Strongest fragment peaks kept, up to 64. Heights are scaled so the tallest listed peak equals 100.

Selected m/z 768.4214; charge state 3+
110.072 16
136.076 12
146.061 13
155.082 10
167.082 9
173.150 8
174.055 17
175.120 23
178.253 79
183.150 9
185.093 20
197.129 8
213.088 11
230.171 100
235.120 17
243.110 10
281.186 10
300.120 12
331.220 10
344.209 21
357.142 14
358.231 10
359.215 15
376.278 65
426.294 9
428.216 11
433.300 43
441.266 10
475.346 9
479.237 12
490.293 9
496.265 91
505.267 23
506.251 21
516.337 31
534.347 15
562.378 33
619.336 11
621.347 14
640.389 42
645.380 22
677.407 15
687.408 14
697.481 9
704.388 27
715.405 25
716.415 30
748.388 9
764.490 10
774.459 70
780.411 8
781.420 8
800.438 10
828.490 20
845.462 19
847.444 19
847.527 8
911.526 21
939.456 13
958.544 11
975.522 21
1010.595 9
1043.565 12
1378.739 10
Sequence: [TMT6plex]-QM[Oxidation]PIIM[Oxidation]VPSDGVPDSVK[TMT6plex]
Estimated probability: 99%
Also possible: none found
Modified residues: a TMT 6/10/11-plex tag on the N-terminus, oxidation on M2, oxidation on M6 and a TMT 6/10/11-plex tag on K17 | Theoretical neutral mass: 2302.2318 Da | Matched intensity: 36% | Cleavages seen: 10 of 16 | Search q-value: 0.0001 | Protein match: Ig domain protein group 2 domain protein (Dhaf_1849, B8FQK0) | Taxon: Desulfitobacterium hafniense | Measured neutral mass: 2302.242 Da
Ions assigned: intact tag 230.171 | y5 774.459 | y1 376.278 | y3 562.378 | b4 715.405 | b2 505.267 | b6-CH4SO 911.526 | b6 975.522 | b5 828.490 | y4 677.407 | a4 687.408 | internal PSDG 357.142 | internal PSD 300.120 | b2-CH4SO 441.266 | b1 358.231 | b5-CH4SO 764.490 | y2 475.346 | b7-CH4SO 1010.595

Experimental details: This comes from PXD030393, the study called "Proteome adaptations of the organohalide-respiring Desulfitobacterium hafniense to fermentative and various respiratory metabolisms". The material is from Desulfitobacterium hafniense DCB-2. Experimental condition: strain: DCB-2; material: cells; extract: OFF-Gel peptide fraction; fraction: 01. Cleavage enzyme: trypsin. Instrument used: Orbitrap Fusion Lumos. Fragmentation used: HCD.